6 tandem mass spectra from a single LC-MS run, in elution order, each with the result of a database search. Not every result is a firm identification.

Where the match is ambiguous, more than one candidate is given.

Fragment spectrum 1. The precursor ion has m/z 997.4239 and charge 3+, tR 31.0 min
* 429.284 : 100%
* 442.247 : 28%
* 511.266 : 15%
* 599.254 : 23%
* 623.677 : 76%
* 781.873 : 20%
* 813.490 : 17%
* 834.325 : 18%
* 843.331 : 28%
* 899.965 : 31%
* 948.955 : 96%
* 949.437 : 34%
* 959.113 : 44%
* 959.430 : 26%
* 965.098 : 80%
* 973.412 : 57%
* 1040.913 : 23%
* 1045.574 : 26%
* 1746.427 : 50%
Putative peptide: GRLDS[Phospho]SEMDHSENEDYTMSSPLPGKK
Estimated confidence: 0.55
Other candidates: GRLDSS[Phospho]EMDHSENEDYTMSSPLPGKK 0.30; something else 0.15
The site of the modification is ambiguous.
Labelled peaks (first sequence): y4 429.284, y8 813.490, y10 1045.574, b4 442.247, b5-H3PO4 511.266, b9-H3PO4 973.412, b11-H3PO4^2 599.254

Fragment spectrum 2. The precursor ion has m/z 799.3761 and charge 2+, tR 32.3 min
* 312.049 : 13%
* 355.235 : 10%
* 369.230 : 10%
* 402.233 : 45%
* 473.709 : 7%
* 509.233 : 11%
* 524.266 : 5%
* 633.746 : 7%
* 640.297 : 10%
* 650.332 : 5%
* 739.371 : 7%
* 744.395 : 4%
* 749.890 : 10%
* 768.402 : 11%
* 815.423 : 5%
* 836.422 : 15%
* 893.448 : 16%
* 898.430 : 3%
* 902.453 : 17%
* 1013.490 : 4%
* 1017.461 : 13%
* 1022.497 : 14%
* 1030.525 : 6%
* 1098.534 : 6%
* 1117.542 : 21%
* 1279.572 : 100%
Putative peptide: SIS[Phospho]LSQSAENVPASK
Estimated confidence: 0.70
Other candidates: S[Phospho]ISLSQSAENVPASK 0.25
The site of the modification is ambiguous.
Labelled peaks (first sequence): y4 402.233, y8 815.423, y9 902.453, y11 1117.542, y10-NH3 1013.490, y13-H3PO4^2 650.332, b11-H3PO4 1098.534

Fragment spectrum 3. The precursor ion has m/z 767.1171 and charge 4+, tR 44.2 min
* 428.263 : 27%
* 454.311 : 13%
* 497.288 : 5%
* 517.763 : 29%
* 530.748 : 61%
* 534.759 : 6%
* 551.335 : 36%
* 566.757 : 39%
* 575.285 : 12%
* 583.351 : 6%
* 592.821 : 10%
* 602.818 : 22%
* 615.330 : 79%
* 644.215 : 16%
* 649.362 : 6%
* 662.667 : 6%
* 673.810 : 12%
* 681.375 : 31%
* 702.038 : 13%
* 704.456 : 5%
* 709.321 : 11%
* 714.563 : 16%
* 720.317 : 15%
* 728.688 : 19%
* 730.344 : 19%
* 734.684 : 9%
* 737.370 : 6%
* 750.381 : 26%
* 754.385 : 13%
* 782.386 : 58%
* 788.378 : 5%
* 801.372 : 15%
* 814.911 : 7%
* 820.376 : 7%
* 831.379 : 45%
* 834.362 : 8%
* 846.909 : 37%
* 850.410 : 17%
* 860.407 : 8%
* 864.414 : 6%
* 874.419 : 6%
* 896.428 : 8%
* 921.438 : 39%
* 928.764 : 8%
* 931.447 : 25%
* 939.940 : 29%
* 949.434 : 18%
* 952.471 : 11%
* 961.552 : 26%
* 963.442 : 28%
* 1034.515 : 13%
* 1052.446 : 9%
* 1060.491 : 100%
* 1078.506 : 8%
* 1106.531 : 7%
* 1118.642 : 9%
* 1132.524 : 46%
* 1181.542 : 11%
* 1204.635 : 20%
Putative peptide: LGIAVIHGEAQDAESDLVDGRHS[Phospho]PPM[Oxidation]VR
Estimated confidence: 0.90
Other candidates: none found
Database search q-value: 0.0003
Order taken from the database: L1-V5, I6-H7, G8-A10, Q11-D12, A13-E14, S15-D16, V18-D19, G20-S23, P24-R28
Labelled peaks: y5 615.330, y9 1132.524, y9^2 566.757, y11^2 673.810, y12^2 730.344, y14^2 831.379, b5 454.311, b7 704.456, b10 961.552, b12 1204.635, b12^2 602.818, y5-CH4SO 551.335, y9-H3PO4 1034.515, y9-H3PO4^2 517.763, y9-CH4SO^2 534.759, y10-H3PO4^2 575.285, y14-H3PO4^2 782.386, y15-H3PO4^2 846.909, y17-H3PO4^2 939.940, b15-H2O^2 737.370

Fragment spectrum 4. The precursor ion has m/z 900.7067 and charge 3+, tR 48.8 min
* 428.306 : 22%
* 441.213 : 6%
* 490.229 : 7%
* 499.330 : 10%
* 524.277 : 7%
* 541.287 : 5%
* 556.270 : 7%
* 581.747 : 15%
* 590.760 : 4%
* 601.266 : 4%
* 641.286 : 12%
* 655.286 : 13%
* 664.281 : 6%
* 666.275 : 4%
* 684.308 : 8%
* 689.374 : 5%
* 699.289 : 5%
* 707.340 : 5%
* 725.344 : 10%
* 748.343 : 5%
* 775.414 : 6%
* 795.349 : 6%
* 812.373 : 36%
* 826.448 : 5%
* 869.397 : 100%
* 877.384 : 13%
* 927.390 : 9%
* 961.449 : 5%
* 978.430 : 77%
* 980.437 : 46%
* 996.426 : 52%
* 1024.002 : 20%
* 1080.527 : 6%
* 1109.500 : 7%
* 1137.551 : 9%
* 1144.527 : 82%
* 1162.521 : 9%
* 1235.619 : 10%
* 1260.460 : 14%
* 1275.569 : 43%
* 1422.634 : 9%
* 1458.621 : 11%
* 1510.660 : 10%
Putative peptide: FGHVDQENS[Phospho]PSFMFQGSSNTEFK
Estimated confidence: 0.90
Other candidates: none found
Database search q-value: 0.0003
Order taken from the database: F1-Q6, E7-N8, S9-S11, F14-Q15, S18-N19, T20-K23
Labelled peaks: y4 524.277, y6 725.344, y7 812.373, y8 869.397, y10 1144.527, y11 1275.569, y12 1422.634, b6 684.308, b8 927.390, y6-H2O 707.340, y9-NH3 980.437, y9-H2O^2 490.229, b7-H2O 795.349, b9-H3PO4 996.426, b11-H2O 1260.460, b11-H3PO4^2 590.760, b12-H3PO4^2 664.281, b13-H3PO4 1458.621

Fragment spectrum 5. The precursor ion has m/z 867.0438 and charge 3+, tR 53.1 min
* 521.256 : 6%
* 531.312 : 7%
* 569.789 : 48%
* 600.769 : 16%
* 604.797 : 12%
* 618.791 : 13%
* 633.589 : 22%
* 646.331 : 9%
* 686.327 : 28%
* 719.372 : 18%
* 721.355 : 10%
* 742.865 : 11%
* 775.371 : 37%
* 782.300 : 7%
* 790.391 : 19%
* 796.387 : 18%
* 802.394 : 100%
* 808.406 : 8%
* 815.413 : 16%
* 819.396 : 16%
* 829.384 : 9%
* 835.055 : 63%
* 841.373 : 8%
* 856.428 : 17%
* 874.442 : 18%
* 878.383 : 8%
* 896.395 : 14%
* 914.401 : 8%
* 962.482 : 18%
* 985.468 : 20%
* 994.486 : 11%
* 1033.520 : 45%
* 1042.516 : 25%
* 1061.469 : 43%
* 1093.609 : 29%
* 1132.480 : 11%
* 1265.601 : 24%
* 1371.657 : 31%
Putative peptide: RQS[Phospho]FGGSLFAYS[Phospho]PGGAHGMLSSPK
Estimated confidence: 0.50
Other candidates: RQSFGGS[Phospho]LFAYS[Phospho]PGGAHGMLSSPK 0.35; something else 0.15
The site of the modification is ambiguous.
Labelled peaks (first sequence): y5 531.312, y7 719.372, y8 856.428, y11^2 521.256, y12^2 569.789, y15-H3PO4^2 721.355, b7-H2O 782.300, b8-H3PO4 815.413, b9-H3PO4 962.482, b10-H3PO4 1033.520

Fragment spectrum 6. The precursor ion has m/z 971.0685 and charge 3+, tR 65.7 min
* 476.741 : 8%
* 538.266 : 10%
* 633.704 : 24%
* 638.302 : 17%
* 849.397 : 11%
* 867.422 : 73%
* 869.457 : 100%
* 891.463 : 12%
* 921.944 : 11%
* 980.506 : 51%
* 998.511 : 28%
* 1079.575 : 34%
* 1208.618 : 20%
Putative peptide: NPPPQDYESDDDS[Phospho]YEVLDLTEYAR
Estimated confidence: 0.20
Other candidates: NPPPQDYES[Phospho]DDDSYEVLDLTEYAR 0.15; NPPPQDY[Phospho]ESDDDSYEVLDLTEYAR 0.15; NPPPQDYESDDDSY[Phospho]EVLDLTEYAR 0.10; something else 0.40
The site of the modification is ambiguous.
Labelled peaks (first sequence): y4 538.266, y7 867.422, y8 980.506, y9 1079.575, y10 1208.618

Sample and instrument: organism=Homo sapiens. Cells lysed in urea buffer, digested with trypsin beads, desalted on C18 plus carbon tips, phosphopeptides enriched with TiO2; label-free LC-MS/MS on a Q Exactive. Recorded for this sample: strain: MV4-11; material: acute myeloid leukaemia cell line cells; health: acute myeloid leukaemia; extract: phosphopeptide enrichment (TiO2). The protein sample was treated with trypsin for digestion. Tandem mass spectra were obtained on Q Exactive.